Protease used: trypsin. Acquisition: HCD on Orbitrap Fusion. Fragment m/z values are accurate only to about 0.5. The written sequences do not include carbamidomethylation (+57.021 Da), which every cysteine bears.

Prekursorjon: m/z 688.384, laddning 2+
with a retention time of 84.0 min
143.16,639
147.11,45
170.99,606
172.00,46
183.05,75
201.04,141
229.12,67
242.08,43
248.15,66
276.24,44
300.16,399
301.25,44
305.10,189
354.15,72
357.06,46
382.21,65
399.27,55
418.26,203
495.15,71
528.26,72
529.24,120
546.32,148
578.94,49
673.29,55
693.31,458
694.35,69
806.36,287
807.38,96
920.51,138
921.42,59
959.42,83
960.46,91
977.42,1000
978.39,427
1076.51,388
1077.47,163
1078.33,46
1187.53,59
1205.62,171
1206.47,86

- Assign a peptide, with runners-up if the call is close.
  GIEVGNIFQLGTK (prob. 0.99)

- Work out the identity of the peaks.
  143.16 [a2] | 147.11 [y1] | 170.99 [b2] | 248.15 [y2] | 300.16 [b3] | 305.10 [y3] | 382.21 [b4-17] | 399.27 [b4] | 418.26 [y4] | 528.26 [y5-18] | 529.24 [y5-17] | 546.32 [y5] | 693.31 [y6] | 694.35 [y6 M+1] | 806.36 [y7] | 807.38 [y7 M+1] | 920.51 [y8] | 921.42 [y8 M+1] | 959.42 [y9-18] | 960.46 [y9-17] | 977.42 [y9] | 978.39 [y9 M+1] | 1076.51 [y10] | 1077.47 [y10 M+1] | 1187.53 [y11-18] | 1205.62 [y11] | 1206.47 [y11 M+1]

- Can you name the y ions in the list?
  y1, y2, y3, y4, y5, y6, y7, y8, y9, y10 and y11.

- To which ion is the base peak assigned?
  The ion y9 accounts for m/z 977.42: the last 9 residues (GNIFQLGTK), charge 1+.

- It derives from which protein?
  Proline--tRNA ligase (proS, D6GST7), residues 431 to 443.